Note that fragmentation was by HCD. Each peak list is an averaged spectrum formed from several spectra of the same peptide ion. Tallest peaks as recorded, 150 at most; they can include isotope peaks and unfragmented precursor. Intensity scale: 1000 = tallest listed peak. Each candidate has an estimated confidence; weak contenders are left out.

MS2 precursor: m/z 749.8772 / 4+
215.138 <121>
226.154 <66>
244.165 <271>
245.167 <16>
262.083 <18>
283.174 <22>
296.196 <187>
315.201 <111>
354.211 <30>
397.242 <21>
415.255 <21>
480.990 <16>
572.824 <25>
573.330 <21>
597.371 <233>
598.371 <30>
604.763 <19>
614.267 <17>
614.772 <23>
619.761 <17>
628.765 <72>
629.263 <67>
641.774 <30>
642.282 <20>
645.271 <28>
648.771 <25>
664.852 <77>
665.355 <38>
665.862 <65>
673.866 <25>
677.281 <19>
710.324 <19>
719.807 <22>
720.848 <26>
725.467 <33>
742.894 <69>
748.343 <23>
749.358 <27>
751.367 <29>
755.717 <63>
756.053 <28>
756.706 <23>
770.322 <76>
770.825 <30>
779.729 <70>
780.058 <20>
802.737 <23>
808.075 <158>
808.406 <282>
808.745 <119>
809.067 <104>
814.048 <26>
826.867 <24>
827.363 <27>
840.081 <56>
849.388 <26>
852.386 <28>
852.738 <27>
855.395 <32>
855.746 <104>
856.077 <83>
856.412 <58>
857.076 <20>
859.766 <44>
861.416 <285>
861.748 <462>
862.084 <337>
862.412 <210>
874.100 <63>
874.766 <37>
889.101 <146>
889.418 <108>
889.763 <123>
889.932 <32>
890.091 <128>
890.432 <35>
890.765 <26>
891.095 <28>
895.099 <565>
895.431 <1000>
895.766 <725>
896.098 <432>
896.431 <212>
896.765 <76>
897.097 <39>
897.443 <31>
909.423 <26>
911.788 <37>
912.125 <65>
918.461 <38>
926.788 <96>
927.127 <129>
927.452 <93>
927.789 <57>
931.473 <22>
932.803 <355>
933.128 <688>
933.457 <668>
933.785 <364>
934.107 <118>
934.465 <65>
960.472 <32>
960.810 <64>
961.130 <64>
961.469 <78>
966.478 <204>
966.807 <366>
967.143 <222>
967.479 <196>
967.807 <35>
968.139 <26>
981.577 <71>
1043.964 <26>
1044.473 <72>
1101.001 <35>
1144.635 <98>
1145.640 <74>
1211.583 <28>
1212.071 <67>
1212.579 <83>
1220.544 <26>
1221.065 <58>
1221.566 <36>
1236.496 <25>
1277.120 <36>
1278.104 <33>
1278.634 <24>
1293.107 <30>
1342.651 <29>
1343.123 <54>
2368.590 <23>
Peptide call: VTITC[Carbamidomethyl]SASSRVGYMHW[Oxidation]YQQKPGKAPK, 0.60; alternatively VTITC[Carbamidomethyl]SASSRVGYM[Oxidation]HWYQQKPGKAPK, 0.35
Assigned peaks for the first candidate: 215.138 internal-TI, 226.154 y2-H2O, 244.165 y2, 245.167 y2 isotope, 262.083 internal-TC[Carbamidomethyl], 283.174 internal-KPG, 296.196 b3-H2O, 315.201 y3, 354.211 internal-QKP, 397.242 b4-H2O, 415.255 b4, 572.824 y10^2, 573.330 y10^2 isotope, 597.371 y6, 598.371 y6 isotope, 673.866 y11^2, 725.467 y7, 808.075 y21^3, 808.406 y21^3 isotope, 808.745 y21^3 2nd isotope, 809.067 y21^3 3rd isotope, 861.416 y22^3, 861.748 y22^3 isotope, 862.084 y22^3 2nd isotope, 862.412 y22^3 3rd isotope, 895.099 y23^3, 895.431 y23^3 isotope, 895.766 y23^3 2nd isotope, 896.098 y23^3 3rd isotope, 918.461 b24^3, 932.803 y24^3, 933.128 y24^3 isotope, 933.457 y24^3 2nd isotope, 933.785 y24^3 3rd isotope, 966.478 y25^3, 966.807 y25^3 isotope, 967.143 y25^3 2nd isotope, 967.479 y25^3 3rd isotope, 981.577 y9, 1144.635 y10, 1145.640 y10 isotope